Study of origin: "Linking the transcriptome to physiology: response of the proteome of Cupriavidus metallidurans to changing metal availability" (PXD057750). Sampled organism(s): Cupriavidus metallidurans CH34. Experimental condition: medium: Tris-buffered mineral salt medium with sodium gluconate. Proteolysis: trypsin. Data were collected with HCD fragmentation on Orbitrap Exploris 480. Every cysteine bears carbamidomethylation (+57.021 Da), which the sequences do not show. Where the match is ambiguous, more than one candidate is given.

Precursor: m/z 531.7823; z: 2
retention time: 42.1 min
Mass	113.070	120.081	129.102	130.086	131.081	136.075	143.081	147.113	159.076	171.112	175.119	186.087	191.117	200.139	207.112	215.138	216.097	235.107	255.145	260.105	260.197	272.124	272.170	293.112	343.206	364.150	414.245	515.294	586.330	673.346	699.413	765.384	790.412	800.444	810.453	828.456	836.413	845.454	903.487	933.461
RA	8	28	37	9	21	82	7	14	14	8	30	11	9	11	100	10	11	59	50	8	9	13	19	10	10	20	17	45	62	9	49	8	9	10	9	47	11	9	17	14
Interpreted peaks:
* 136.075 = immonium Y
* 143.081 = internal-AA
* 175.119 = y1
* 207.112 = a2
* 235.107 = b2
* 255.145 = y2-NH3
* 272.170 = y2
* 293.112 = internal-YE
* 343.206 = y3
* 364.150 = b3
* 414.245 = y4
* 515.294 = y5
* 586.330 = y6
* 699.413 = y7
* 810.453 = y8-H2O
* 828.456 = y8
Suggested sequence: AYELATAAPR
Conf.: confident
Monoisotopic mass: 1061.5506 Da; Precursor error: -0.5 ppm; Matched intensity: 67%; Bond coverage: 8 of 9; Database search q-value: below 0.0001; Protein match: Penicillin amidase (Peptidase S45) (Rmet_5635, Q1LBI2); Residues: 233-242; Precursor neutral mass: 1061.550 Da